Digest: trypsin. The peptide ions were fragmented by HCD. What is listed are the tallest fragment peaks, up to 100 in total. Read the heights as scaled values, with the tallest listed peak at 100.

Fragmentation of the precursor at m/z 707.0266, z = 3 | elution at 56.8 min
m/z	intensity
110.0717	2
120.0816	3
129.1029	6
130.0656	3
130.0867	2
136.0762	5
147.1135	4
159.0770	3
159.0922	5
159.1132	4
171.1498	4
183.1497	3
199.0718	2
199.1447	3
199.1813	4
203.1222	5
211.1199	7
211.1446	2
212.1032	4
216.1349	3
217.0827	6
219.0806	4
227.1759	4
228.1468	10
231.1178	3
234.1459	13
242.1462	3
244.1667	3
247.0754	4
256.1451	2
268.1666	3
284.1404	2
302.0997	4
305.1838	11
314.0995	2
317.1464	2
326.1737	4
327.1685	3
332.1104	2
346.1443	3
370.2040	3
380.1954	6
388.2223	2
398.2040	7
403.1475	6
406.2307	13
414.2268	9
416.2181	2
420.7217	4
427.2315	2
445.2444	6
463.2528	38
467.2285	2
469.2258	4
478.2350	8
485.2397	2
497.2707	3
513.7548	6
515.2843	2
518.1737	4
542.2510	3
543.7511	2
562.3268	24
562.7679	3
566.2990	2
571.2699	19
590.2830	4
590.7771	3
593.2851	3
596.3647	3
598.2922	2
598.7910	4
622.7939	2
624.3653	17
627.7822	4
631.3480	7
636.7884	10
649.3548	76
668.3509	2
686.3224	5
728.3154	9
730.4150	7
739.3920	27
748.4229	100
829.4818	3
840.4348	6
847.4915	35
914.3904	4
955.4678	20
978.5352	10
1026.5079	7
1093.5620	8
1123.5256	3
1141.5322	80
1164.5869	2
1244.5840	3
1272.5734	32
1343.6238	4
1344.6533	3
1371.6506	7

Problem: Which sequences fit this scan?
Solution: ARWPLDTDADMVVSVGTASK [almost certain]

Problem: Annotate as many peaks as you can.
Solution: [(129.1029, "y1-H2O"), (130.0867, "y1-NH3"), (147.1135, "y1"), (159.0770, "internal-GT"), (159.0922, "W immonium"), (171.1498, "internal-VV-CO"), (183.1497, "internal-PL-CO"), (199.0718, "internal-DT-H2O"), (199.1447, "internal-VV"), (203.1222, "internal-MV-CO"), (211.1199, "b2-NH3"), (211.1446, "internal-PL"), (216.1349, "y2-H2O"), (217.0827, "internal-DT"), (219.0806, "internal-DM-CO"), (228.1468, "b2"), (231.1178, "internal-MV"), (234.1459, "y2"), (247.0754, "internal-DM"), (256.1451, "b4++"), (284.1404, "internal-WP"), (302.0997, "internal-DAD"), (305.1838, "y3"), (314.0995, "internal-DTD-H2O"), (317.1464, "internal-GTAS"), (326.1737, "internal-PLD"), (332.1104, "internal-DTD"), (346.1443, "internal-DMV"), (370.2040, "b6++"), (388.2223, "y4-H2O"), (403.1475, "internal-DTDA"), (406.2307, "y4"), (414.2268, "b3"), (420.7217, "b7++"), (445.2444, "y5-H2O"), (463.2528, "y5"), (478.2350, "b8++"), (513.7548, "b9++"), (542.2510, "internal-PLDTD"), (562.3268, "y6"), (571.2699, "b10++"), (624.3653, "b5"), (627.7822, "b11-H2O++"), (631.3480, "y7-H2O"), (636.7884, "b11++"), (649.3548, "y7"), (686.3224, "b12++"), (730.4150, "y8-H2O"), (739.3920, "b6"), (748.4229, "y8"), (829.4818, "y9-H2O"), (840.4348, "b7"), (847.4915, "y9"), (955.4678, "b8"), (978.5352, "y10"), (1026.5079, "b9"), (1093.5620, "y11"), (1123.5256, "b10-H2O"), (1141.5322, "b10"), (1244.5840, "a11"), (1272.5734, "b11"), (1371.6506, "b12")]

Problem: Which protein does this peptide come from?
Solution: Protein-arginine deiminase type-1 (PADI1, Q9ULC6), residues 66 to 85.

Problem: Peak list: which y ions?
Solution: y1, y2, y3, y4, y5, y6, y7, y8, y9, y10 and y11.